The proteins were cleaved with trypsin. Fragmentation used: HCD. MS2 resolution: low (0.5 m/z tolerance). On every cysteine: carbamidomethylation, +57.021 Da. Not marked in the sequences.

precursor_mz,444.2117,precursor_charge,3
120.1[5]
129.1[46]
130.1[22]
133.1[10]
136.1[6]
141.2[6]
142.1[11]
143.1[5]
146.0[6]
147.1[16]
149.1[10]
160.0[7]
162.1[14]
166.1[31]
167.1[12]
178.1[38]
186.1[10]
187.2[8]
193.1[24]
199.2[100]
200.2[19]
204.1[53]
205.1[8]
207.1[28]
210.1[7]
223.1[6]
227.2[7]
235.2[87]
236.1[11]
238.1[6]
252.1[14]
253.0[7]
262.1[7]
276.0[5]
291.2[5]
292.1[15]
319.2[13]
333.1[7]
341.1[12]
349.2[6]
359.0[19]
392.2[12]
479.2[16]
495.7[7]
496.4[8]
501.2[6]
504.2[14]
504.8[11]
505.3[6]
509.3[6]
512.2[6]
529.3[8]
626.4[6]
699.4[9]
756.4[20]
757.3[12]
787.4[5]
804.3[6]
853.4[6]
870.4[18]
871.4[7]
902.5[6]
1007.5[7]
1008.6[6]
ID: none found